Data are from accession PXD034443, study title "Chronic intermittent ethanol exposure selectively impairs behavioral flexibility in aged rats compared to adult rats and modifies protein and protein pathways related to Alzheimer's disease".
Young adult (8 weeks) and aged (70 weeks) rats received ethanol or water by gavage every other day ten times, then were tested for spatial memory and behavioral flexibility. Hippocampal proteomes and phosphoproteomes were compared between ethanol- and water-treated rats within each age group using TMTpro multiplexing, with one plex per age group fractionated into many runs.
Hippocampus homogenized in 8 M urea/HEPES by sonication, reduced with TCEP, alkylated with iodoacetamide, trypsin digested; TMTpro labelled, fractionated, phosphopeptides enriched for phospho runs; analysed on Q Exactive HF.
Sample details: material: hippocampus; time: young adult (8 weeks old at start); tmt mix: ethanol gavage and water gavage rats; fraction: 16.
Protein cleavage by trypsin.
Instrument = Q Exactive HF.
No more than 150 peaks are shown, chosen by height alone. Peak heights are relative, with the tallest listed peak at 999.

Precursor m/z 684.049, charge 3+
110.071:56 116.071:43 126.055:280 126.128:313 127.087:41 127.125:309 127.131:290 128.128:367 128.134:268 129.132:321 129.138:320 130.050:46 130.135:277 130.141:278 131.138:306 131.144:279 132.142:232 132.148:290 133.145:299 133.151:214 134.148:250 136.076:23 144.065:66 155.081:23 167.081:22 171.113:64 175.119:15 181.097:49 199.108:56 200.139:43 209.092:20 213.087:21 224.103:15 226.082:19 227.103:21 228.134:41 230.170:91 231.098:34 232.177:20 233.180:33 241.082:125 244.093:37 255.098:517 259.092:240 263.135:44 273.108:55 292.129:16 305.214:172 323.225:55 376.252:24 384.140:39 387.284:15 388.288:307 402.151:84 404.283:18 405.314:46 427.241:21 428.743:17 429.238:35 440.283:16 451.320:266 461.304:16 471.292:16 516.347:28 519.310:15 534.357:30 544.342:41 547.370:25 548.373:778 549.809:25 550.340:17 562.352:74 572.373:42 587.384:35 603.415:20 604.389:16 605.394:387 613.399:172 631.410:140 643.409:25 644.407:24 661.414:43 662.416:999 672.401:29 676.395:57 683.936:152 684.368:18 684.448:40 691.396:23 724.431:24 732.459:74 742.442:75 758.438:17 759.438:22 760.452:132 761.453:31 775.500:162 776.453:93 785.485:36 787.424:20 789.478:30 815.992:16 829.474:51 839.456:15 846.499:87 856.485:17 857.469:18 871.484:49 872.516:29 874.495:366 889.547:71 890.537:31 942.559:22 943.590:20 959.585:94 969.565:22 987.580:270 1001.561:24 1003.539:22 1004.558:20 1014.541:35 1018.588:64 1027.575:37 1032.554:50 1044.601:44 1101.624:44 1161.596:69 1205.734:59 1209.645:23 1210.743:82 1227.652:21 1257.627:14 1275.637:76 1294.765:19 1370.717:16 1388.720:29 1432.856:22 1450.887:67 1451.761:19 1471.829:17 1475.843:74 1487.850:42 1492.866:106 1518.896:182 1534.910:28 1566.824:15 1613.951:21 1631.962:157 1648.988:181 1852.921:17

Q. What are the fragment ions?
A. 451.32 y1 | 548.37 y2 | 605.39 y3 | 662.42 y4 | 775.50 y5 | 889.55 y6 | 1018.59 y7 | 1450.89 y8 | 1648.99 y10 | 144.07 b1 | 273.11 b2 | 402.15 b3 | 1032.55 b6 | 1161.60 b7 | 1275.64 b8 | 1388.72 b9 | 587.38 y3-H2O | 644.41 y4-H2O | 872.52 y6-NH3 | 1001.56 y7-NH3 | 1534.91 y9-NH3 | 1631.96 y10-NH3 | 815.99 y10-H2O(2+) | 255.10 b2-H2O | 384.14 b3-H2O | 1014.54 b6-H2O | 1257.63 b8-H2O | 1370.72 b9-H2O | 116.07 a1 | 1004.56 a6 | 127.09 int GP-CO | 155.08 int GP | 171.11 int LG | 181.10 int PT-H2O | 199.11 int PT | 200.14 int NL-CO | 209.09 int EP-H2O | 226.08 int EN-H2O | 227.10 int EP | 228.13 int NL | 231.10 int EE-CO | 241.08 int EE-H2O | 244.09 int EN | 259.09 int EE | 516.35 int TK[TMTpro]-H2O | 534.36 int TK[TMTpro] | 544.34 int K[TMTpro]E-H2O | 562.35 int K[TMTpro]E | 613.40 int PTK[TMTpro]-H2O | 631.41 int PTK[TMTpro] | 676.40 int K[TMTpro]EN | 760.45 int EPTK[TMTpro] | 789.48 int K[TMTpro]ENL | 874.50 int PTK[TMTpro]EN | 987.58 int PTK[TMTpro]ENL | 305.21 cleaved tag | 126.13 reporter ion | 127.13 reporter ion | 127.13 reporter ion | 128.13 reporter ion | 128.13 reporter ion | 129.13 reporter ion | 129.14 reporter ion | 130.14 reporter ion | 130.14 reporter ion | 131.14 reporter ion | 131.14 reporter ion | 132.14 reporter ion | 132.15 reporter ion | 133.15 reporter ion | 133.15 reporter ion | 134.15 reporter ion | 761.45 int EPTK[TMTpro] isotope

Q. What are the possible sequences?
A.
* [Acetyl]-TEEPTK[TMTpro]ENLGGPK[TMTpro] [0.99]

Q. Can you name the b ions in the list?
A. b1, b2, b3, b6, b7, b8 and b9.

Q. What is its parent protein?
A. Transmembrane protein 100 (Tmem100, Q569C0), residues 2 to 14.